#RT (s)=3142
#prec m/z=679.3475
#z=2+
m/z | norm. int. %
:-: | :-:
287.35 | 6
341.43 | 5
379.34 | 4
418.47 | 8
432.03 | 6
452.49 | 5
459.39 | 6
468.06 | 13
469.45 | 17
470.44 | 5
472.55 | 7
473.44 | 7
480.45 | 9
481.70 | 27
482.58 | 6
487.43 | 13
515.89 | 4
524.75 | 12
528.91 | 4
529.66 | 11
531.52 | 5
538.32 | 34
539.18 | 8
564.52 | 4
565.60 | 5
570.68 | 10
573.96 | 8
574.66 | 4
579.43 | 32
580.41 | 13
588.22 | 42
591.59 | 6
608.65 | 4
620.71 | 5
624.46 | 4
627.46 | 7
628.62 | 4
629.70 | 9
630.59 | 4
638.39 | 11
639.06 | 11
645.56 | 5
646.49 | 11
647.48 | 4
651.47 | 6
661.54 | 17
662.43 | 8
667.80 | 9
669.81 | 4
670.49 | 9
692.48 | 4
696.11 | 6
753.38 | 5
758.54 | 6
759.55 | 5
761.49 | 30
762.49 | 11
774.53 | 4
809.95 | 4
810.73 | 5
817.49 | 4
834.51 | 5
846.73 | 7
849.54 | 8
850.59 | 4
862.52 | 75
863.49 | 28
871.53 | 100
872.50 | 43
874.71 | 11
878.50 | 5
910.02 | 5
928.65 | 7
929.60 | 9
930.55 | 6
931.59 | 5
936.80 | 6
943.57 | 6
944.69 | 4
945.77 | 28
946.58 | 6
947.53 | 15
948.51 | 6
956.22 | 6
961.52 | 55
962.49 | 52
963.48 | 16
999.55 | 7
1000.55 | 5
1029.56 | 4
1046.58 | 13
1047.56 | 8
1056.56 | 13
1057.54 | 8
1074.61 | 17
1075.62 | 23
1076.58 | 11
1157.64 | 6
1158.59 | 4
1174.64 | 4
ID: SLTGQPFFTFGR
Reliability: near certain
Monoisotopic mass: 1356.6826 Da | Error: -1.6 ppm | Matched intensity: 29% | Residues the ladder does not order: S1-L2, F10-R12
Fragment ions: {"y3": 379.34, "a5": 459.39, "b5-H2O": 469.45, "y4": 480.45, "b5": 487.43, "y10(2+)": 579.43, "y5": 627.46, "y5 isotope": 628.62, "p-H2O(2+)": 670.49, "y6": 774.53, "y7": 871.53, "y7 isotope": 872.50, "b8": 878.50, "b9-H2O": 961.52, "y8": 999.55, "y8 isotope": 1000.55, "y9": 1056.56, "y9 isotope": 1057.54, "y10": 1157.64, "y10 isotope": 1158.59}

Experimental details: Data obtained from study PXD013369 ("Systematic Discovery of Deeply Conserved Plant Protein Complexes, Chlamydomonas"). Taxon: Chlamydomonas reinhardtii. Sample details: run type: fraction series; material: whole cells; fraction: 50. The digesting enzyme was trypsin. Which fragmentation method? CID. MS2 resolution: low (0.5 m/z tolerance).